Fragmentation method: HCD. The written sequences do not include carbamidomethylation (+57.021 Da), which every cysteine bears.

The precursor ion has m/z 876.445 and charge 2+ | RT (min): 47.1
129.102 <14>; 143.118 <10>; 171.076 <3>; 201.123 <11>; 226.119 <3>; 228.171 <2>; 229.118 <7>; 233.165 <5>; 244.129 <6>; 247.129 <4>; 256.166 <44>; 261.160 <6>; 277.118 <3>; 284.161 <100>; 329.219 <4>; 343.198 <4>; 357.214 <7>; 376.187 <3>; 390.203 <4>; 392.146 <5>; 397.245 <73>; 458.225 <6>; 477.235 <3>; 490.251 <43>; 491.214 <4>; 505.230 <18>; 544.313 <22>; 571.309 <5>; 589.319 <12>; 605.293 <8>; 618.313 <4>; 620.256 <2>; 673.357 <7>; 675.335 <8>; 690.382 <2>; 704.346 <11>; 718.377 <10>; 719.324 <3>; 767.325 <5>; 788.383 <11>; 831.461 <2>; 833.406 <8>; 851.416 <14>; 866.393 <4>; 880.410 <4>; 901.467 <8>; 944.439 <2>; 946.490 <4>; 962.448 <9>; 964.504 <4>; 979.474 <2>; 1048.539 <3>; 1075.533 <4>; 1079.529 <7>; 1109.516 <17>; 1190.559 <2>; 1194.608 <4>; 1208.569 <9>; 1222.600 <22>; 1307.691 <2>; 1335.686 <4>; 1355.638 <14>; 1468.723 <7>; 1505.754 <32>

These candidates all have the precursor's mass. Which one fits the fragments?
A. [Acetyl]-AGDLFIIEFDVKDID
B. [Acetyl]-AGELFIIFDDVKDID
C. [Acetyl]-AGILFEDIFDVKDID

C ([Acetyl]-AGILFEDIFDVKDID). How many b and y ions does each candidate match? 9 for A, 9 for B and 19 for C.

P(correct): 99%
Peak annotations:
ion	m/z
b_3	284.16
b_4	397.25
a_3	256.17
y_4	490.25
b_13	1505.75
b_5	544.31
internal LFED	505.23
y_11	1355.64
y_7	851.42
y_5	589.32
y_6	704.35
b_7	788.38
y_10	1208.57
b_8	901.47
y_7-H2O	833.41
y_12	1468.72
y_2-H2O	229.12
y_9	1079.53
internal KDI	357.21
b_6	673.36
internal DVKD	458.23
internal LF	261.16
internal KD	244.13
internal FED	392.15
internal LF-CO	233.17
y_5-H2O	571.31
internal LFE	390.20
y_2	247.13
internal DIFD	491.21
y_8	964.50
internal DVK	343.20
y_8-H2O	946.49
b_2	171.08
b_9	1048.54
internal DIF	376.19
internal FE	277.12
y_10-H2O	1190.56
internal VK	228.17